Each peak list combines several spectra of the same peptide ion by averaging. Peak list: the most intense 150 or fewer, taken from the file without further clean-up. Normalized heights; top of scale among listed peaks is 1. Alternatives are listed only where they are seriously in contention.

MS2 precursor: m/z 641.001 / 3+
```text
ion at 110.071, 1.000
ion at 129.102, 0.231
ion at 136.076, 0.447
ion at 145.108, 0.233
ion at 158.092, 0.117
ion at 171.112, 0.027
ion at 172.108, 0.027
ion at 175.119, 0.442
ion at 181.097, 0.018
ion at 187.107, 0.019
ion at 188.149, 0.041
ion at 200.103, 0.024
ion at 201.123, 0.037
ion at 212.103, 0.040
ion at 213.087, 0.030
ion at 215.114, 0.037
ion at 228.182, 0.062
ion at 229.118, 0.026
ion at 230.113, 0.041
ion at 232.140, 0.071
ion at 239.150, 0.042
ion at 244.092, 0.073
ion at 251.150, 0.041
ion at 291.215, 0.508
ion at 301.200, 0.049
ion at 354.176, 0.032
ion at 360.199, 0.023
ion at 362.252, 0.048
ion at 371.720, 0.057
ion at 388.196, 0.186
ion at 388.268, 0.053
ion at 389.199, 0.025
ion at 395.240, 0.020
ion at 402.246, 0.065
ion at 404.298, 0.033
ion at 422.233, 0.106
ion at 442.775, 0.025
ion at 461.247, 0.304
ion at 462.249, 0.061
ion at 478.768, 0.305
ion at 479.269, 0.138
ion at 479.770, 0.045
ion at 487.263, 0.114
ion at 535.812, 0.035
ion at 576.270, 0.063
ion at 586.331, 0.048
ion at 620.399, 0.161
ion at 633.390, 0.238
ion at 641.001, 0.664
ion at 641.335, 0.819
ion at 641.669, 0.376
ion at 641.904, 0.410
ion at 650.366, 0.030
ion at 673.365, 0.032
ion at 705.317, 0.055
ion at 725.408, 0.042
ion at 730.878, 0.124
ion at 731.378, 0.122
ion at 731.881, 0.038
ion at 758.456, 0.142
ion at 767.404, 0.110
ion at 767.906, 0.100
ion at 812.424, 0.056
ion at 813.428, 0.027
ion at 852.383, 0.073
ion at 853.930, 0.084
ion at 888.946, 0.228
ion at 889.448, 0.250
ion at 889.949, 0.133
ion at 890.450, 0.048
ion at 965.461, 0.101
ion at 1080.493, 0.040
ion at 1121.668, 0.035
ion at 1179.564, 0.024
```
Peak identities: 175.119 is y1 +R, 232.140 is y2 +G, 360.199 is y3 +Q, 461.247 is y4 +T, 576.270 is y5 +D, 705.317 is y6 +E, 852.383 is y7 +F, 965.461 is y8 +I, 1080.493 is y9 +D, 1179.564 is y10 +V, 767.404 is y13^2 +VVR, 388.196 is b3 +[iTRAQ4plex]-AGD, 487.263 is b4 +V, 586.331 is b5 +V, 371.720 is b6^2 +R, 478.768 is b8^2 +VD, 673.365 is b11^2 +IFE, 730.878 is b12^2 +D, 158.092 is y1-NH3, 215.114 is y2-NH3, 725.408 is b6-NH3, 188.149 is a1, 641.001 is parent^3, 145.108 is intact tag, 389.199 is b3 M+1, 462.249 is y4 M+1, 479.269 is b8^2 M+1, 479.770 is b8^2 M+2, 641.335 is parent^3 M+1, 641.669 is parent^3 M+2, 731.378 is b12^2 M+1, 731.881 is b12^2 M+2, 767.906 is y13^2 M+1
Peptide call: [iTRAQ4plex]-AGDVVRVDIFEDTQGR
Match confidence: 0.99
Formula: C79[13C]3H133N24[15N]O28
Calculated mass: 1919.9823 Da
Explained intensity: 50%
Bonds covered: 13 of 15
Residues whose order the peaks leave open: A1-D3

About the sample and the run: In terms of species, the sample is from Plasmodium falciparum. Fragmentation used: HCD.